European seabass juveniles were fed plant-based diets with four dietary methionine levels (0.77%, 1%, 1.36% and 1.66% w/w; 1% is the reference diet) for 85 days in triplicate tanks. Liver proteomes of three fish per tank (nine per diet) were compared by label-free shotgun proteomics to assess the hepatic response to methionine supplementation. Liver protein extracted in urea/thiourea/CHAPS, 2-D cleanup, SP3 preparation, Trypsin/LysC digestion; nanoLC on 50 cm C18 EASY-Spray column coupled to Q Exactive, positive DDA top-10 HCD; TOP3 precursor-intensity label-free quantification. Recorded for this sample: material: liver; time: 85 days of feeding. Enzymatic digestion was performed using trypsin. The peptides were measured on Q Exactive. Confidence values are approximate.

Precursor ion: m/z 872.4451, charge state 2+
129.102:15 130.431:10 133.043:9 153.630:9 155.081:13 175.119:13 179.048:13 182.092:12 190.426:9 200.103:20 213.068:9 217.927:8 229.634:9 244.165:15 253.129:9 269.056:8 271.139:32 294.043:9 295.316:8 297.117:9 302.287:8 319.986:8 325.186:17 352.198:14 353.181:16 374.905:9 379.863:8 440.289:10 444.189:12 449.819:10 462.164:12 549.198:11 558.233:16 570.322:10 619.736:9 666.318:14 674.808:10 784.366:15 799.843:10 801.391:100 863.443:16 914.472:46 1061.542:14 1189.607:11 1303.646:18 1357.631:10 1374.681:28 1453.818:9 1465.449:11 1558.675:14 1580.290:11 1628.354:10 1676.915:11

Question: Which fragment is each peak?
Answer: 129.102 is y1-H2O, 182.092 is b2-H2O, 200.103 is b2, 244.165 is y2, 253.129 is b3-H2O, 271.139 is b3, 352.198 is b4-H2O, 353.181 is b4-NH3, 444.189 is int(PMNT), 558.233 is int(PMNTN), 666.318 is b7-NH3, 784.366 is y7-NH3, 801.391 is y7, 863.443 is precursor-H2O 2+, 914.472 is y8, 1061.542 is y9, 1189.607 is y10, 1303.646 is y11, 1374.681 is y12

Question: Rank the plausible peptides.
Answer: QAAVANQFIPMNTNPK
Est. probability: 99%

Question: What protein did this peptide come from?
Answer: Alpha-adducin (add1, A0A8P4FZW2), residues 481 to 496.

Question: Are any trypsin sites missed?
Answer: No, none.

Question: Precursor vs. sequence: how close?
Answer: Calculation gives m/z 872.4460, hence an error of -1.0 ppm.